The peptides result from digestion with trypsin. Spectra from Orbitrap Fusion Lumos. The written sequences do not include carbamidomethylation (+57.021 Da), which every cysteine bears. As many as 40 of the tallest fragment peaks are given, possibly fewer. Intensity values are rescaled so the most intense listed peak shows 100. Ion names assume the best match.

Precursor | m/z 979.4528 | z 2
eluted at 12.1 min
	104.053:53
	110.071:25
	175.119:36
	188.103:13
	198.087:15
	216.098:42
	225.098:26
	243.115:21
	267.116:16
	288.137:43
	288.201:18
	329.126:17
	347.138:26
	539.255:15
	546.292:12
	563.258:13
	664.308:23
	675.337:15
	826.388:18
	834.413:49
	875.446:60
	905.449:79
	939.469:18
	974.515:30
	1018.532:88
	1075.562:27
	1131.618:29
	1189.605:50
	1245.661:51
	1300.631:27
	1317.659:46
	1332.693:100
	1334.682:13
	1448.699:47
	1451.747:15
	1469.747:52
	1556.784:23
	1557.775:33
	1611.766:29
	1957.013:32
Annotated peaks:
175.12,y1+ +R
288.20,y2+ +L
546.29,y4+ +EE
875.45,y7+ +SLE
974.52,y8+ +V
1075.56,y9+ +T
1189.61,y10+ +N
1317.66,y11+ +Q
1448.70,y12+ +M
1611.77,y13+ +Y
216.10,b2+ +NT
347.14,b3+ +M
1300.63,y11-NH3+
198.09,b2-H2O+
329.13,b3-H2O+
188.10,a2+
104.05,immonium M
Putative peptide: NTMYMQNTVSLEEELR, probability 99%
PTMs: none; Monoisotopic mass: 1956.8921 Da; Error: -0.5 ppm; Bonds covered: 11 of 15; Neutral mass: 1956.891 Da; Order not shown by the fragments: N1-T2, S10-E12
Probable co-eluting peptide: GVMISHSNIIAGITGMAER [z=2] - b3+ 288.14, y5+ 563.26, y6+ 664.31, b8+ 826.39, y8+ 834.41, y9+ 905.45, b9+ 939.47, y10+ 1018.53, y11+ 1131.62, y12+ 1245.66, y13+ 1332.69, y14+ 1469.75, y15+ 1556.78